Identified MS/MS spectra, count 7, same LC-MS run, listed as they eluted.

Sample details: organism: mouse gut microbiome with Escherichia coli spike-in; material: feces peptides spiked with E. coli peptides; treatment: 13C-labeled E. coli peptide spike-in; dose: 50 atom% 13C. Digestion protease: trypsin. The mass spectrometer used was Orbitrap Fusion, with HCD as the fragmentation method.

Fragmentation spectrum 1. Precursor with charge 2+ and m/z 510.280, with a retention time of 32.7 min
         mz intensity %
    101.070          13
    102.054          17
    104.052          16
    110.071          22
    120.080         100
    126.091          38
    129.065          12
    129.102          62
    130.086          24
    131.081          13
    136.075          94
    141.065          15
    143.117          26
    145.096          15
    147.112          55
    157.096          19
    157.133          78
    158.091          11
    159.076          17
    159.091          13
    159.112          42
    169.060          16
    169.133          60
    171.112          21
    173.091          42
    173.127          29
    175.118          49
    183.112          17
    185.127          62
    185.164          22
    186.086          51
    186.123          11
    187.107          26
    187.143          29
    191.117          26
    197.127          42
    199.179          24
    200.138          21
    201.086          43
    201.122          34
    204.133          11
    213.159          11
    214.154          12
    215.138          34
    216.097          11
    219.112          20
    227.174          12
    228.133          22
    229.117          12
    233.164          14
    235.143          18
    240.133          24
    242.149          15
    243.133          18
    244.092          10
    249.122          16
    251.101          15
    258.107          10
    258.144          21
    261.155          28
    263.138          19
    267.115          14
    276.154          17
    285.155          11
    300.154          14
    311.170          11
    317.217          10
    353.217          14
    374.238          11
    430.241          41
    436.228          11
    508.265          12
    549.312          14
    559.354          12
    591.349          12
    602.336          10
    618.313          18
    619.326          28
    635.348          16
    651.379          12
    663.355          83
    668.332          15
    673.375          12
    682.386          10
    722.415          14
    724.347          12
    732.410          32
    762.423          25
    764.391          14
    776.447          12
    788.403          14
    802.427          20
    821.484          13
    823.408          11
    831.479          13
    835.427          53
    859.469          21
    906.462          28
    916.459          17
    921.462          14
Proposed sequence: LAAENFLNK 0.99
Fragment assignments: 120.080 imm F; 157.133 a(2); 185.127 b(2); 129.102 y(1)-H2O; 147.112 y(1); 835.427 y(7); 261.155 y(2); 906.462 y(8); 130.086 y(1)-NH3; 102.054 imm E; 635.348 y(5); 764.391 y(6); 374.238 y(3)

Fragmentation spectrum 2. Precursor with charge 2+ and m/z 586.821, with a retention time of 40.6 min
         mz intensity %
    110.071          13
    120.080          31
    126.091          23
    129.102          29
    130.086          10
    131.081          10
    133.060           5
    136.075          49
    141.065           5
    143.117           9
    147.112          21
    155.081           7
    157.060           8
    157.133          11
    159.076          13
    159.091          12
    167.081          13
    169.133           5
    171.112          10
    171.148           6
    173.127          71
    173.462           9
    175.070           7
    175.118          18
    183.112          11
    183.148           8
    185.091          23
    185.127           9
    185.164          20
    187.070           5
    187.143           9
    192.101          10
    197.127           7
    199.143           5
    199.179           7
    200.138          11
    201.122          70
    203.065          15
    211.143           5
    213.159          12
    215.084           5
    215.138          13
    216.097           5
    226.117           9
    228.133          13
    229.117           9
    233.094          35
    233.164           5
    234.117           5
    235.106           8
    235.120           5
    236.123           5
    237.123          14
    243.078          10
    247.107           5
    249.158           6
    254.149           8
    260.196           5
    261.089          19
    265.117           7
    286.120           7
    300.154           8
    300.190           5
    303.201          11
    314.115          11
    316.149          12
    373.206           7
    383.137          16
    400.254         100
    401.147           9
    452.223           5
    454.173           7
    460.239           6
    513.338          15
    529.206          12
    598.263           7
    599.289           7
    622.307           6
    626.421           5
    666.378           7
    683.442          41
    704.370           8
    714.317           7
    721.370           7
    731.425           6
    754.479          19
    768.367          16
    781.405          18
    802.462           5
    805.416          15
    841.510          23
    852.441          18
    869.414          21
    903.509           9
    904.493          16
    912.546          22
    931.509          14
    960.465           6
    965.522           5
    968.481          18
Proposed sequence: EMASAGLIPGVK 0.99
Fragment assignments: 400.254 y(4); 683.442 y(7); 233.094 a(2); 129.102 y(1)-H2O; 841.510 y(9); 912.546 y(10); 147.112 y(1); 261.089 b(2); 754.479 y(8); 513.338 y(5); 529.206 b(6)-H2O; 303.201 y(3); 314.115 b(3)-H2O; 243.078 b(2)-H2O; 130.086 y(1)-NH3; 401.147 b(4)-H2O; 254.149 internal PGV; 626.421 y(6); 216.097 internal SAG

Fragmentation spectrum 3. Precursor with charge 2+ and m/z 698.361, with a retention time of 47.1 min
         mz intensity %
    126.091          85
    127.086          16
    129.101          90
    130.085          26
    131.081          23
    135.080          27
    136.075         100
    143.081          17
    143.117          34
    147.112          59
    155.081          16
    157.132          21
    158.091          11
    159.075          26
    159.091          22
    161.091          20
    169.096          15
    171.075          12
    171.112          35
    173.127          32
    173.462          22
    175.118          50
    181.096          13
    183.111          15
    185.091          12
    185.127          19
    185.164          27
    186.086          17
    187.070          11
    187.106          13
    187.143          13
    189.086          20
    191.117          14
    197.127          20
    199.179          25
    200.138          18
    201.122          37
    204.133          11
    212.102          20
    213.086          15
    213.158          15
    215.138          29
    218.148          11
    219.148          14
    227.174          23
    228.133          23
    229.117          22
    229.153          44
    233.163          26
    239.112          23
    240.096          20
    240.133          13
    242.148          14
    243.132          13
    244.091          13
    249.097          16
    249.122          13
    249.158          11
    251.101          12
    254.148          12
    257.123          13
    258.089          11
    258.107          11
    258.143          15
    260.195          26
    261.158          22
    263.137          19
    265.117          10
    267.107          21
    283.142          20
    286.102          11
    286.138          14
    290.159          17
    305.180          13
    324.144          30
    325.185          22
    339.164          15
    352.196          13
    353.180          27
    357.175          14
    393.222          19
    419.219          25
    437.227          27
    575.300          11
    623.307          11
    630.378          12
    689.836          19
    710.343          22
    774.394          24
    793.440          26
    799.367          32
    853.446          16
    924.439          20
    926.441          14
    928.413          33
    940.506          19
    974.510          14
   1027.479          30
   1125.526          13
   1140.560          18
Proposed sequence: GLTSLDVSGFNTGK 0.90
Fragment assignments: 129.101 y(1)-H2O; 147.112 y(1); 171.112 b(2); 143.117 a(2); 130.085 y(1)-NH3; 419.219 y(4); 710.343 y(7); 924.439 y(9); 689.836 p-NH3 2+; 305.180 y(3); 187.106 y(2)-NH3; 254.148 b(3)-H2O; 204.133 y(2); 623.307 y(6)

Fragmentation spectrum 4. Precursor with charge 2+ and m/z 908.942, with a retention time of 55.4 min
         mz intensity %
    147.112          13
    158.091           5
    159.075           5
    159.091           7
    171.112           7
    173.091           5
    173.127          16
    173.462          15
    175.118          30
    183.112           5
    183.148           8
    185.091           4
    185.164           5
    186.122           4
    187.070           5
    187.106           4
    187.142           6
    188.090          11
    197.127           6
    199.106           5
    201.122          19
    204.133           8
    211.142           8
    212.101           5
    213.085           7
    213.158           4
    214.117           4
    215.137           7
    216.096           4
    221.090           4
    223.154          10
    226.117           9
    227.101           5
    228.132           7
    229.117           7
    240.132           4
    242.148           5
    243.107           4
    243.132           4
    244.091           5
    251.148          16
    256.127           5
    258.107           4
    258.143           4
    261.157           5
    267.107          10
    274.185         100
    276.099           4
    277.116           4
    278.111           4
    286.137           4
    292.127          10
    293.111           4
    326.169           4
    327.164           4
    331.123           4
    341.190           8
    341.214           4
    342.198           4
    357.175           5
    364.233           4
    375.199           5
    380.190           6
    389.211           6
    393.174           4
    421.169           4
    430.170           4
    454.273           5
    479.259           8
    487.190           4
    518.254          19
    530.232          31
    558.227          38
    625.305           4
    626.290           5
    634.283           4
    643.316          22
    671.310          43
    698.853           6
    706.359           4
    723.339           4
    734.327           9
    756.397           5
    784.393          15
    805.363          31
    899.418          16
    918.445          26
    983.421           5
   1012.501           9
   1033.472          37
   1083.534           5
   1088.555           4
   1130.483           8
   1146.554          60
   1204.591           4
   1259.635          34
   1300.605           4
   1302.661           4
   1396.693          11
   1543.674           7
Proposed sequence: AGYEHLLDIATDEDVR 0.99
Fragment assignments: 274.185 y(2); 1146.554 y(10); 671.310 b(6); 558.227 b(5); 1033.472 y(9); 1259.635 y(11); 805.363 y(7); 530.232 a(5); 175.118 y(1); 918.445 y(8); 643.316 a(6); 201.122 internal LD-CO; 518.254 y(4); 899.418 b(8); 251.148 internal HL; 784.393 b(7); 1396.693 y(12); 223.154 internal HL-CO; 267.107 internal EH; 292.127 b(3); 1012.501 b(9); 734.327 y(6); 479.259 internal HLLD; 1543.674 b(14); 229.117 internal LD; 380.190 internal EHL; 389.211 y(3); 698.853 y(12) 2+; 756.397 a(7); 1083.534 b(10); 158.091 y(1)-NH3; 173.091 internal AT; 421.169 b(4); 293.111 internal YE; 430.170 internal YEH; 221.090 internal GY; 342.198 internal LLD; 393.174 a(4); 487.190 internal GYEH; 364.233 internal HLL

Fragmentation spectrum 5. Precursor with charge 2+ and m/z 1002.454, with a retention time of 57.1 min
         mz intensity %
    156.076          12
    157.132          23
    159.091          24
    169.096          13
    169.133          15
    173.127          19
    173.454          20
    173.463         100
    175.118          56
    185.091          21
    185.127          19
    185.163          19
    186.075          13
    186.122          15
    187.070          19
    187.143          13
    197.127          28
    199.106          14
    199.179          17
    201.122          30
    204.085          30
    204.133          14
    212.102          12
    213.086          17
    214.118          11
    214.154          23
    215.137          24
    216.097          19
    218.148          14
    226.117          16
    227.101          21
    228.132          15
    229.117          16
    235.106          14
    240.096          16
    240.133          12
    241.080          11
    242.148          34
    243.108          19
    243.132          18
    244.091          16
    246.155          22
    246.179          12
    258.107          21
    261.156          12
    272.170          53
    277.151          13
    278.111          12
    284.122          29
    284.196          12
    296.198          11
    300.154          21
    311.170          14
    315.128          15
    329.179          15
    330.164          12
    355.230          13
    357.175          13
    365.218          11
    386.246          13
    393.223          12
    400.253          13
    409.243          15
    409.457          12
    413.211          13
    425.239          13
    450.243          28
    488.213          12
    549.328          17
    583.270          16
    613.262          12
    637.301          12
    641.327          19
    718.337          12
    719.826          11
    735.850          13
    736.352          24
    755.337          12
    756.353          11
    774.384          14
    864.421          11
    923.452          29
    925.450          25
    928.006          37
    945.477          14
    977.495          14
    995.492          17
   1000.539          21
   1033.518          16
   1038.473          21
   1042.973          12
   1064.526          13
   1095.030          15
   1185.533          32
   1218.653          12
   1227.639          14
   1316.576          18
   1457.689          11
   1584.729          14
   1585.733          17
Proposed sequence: ALNNQM(+15.99)MFDGSSIEGFAR 0.85
Fragment assignments: 175.118 y(1); 923.452 y(9); 450.243 y(4); 157.132 a(2); 246.155 y(2); 1038.473 y(10); 185.127 b(2); 1316.576 y(12); 413.211 b(4); 393.223 y(3)

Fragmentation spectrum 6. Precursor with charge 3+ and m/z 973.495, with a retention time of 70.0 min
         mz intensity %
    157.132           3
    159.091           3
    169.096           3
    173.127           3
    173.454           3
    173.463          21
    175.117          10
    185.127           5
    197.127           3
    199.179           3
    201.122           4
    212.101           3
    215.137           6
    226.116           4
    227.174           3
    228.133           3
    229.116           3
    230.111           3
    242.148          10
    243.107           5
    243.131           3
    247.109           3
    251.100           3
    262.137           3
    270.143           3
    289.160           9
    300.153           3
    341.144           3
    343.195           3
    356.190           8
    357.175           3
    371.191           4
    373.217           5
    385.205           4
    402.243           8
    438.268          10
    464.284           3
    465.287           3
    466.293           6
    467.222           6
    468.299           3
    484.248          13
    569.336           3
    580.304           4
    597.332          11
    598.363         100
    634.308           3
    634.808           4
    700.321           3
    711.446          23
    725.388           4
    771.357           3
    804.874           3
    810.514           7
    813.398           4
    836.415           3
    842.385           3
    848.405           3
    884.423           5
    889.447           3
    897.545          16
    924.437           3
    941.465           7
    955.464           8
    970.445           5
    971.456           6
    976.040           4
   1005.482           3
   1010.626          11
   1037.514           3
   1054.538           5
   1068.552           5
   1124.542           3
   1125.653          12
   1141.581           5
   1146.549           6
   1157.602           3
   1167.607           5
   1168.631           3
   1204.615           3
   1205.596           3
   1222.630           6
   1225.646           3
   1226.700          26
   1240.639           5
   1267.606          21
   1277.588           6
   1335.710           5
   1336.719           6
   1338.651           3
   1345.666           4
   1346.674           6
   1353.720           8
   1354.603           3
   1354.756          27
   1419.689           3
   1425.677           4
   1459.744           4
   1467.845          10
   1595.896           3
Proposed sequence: LIDEDQVAAIVGPATSAPSISTYQAASDK 0.90
Fragment assignments: 1267.606 y(12); 955.464 b(9); 970.445 y(9); 1068.552 b(10); 1167.607 b(11); 884.423 b(8); 634.808 y(12) 2+ iso1; 813.398 b(7); 1425.677 y(14); 199.179 a(2); 634.308 y(12) 2+; 227.174 b(2); 1338.651 y(13); 262.137 y(2)

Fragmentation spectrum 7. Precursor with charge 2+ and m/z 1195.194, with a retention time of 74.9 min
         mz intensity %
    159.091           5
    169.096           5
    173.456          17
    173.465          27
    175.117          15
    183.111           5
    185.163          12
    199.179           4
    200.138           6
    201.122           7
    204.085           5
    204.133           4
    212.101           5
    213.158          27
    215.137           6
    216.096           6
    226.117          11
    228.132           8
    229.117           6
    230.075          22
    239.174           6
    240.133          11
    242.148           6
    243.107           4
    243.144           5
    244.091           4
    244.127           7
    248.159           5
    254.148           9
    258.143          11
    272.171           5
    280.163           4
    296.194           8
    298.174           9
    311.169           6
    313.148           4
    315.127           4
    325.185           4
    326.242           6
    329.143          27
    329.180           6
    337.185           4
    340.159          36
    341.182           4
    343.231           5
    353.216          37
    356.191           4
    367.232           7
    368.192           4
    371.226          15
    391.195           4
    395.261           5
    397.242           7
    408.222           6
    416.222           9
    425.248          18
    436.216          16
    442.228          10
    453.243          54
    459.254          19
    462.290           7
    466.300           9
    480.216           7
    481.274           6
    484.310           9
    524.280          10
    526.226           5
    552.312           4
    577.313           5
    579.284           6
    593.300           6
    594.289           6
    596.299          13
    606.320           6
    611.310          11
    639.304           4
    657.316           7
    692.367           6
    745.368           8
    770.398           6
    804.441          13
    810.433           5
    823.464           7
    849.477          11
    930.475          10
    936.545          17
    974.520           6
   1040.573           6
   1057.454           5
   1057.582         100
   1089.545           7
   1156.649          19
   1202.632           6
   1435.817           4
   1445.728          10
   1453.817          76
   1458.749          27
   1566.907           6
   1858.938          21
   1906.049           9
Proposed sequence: VLISAPAGNIPTVVPGVNLDTLTK 0.90
Fragment assignments: 1057.582 y(10); 1453.817 y(14); 453.243 internal PAGNI; 353.216 internal VVPG; 340.159 internal PAGN; 213.158 b(2); 1156.649 y(11); 936.545 b(10); 596.299 internal PGVNLD; 804.441 y(7); 185.163 a(2); 226.117 internal PAG; 240.133 internal APA; 442.228 internal VNLD; 484.310 b(5); 298.174 internal PTV; 254.148 internal VPG; 466.300 b(5)-H2O; 1906.049 y(19); 296.194 internal VVP; 823.464 b(9); 397.242 internal PTVV; 462.290 y(4); 326.242 b(3); 1566.907 y(15); 481.274 internal PGVNL; 248.159 y(2); 395.261 b(4)-H2O; 343.231 y(3)-H2O; 577.313 y(5); 368.192 internal PGVN; 243.107 internal AGN; 356.191 internal AGNI; 325.185 internal NIP; 280.163 internal PTV-H2O; 1435.817 y(14)-H2O